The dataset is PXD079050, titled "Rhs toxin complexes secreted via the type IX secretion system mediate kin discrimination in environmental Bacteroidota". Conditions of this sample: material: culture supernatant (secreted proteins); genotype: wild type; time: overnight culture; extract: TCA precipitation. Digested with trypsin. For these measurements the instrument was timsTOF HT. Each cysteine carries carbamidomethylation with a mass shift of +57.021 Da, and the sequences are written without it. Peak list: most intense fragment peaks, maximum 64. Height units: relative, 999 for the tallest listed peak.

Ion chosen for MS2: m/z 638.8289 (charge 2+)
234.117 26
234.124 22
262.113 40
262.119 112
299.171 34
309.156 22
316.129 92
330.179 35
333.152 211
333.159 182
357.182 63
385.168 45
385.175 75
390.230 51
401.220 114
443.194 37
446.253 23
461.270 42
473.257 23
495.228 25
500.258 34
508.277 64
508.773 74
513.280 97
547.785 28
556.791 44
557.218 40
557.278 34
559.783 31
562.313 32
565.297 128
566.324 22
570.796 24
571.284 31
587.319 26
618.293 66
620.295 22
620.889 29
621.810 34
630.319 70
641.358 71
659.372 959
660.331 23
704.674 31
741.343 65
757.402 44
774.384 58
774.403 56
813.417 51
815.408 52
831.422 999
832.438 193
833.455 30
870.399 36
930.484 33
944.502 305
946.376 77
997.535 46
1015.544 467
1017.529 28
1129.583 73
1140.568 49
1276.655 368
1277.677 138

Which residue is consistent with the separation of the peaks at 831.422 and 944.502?
The match is leucine or isoleucine (L/I): gap 113.080, residue mass 113.084.

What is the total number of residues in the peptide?
Residue count: 12.

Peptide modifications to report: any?
No.

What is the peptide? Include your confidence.
FNAIGDPTADKK
ID confidence: high, 99%

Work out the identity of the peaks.
* 234.124 = a2
* 262.119 = b2
* 299.171 = internal NAI
* 316.129 = b3-NH3
* 333.159 = b3
* 385.175 = internal DPTA
* 390.230 = y3
* 461.270 = y4
* 508.277 = y10²⁺
* 556.791 = y11-NH3²⁺
* 562.313 = y5
* 565.297 = y11²⁺
* 618.293 = b6
* 630.319 = parent-NH3²⁺
* 641.358 = y6-H2O
* 659.372 = y6
* 774.403 = y7
* 813.417 = y8-H2O
* 831.422 = y8
* 870.399 = b9-NH3
* 944.502 = y9
* 997.535 = y10-H2O
* 1015.544 = y10
* 1129.583 = y11
* 1276.655 = parent

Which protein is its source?
TerD family protein (D1632_16005, A0A3M7LC08), residues 179 to 190.

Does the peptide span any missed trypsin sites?
Missed after K11; count 1.

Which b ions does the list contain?
b2, b3 and b6.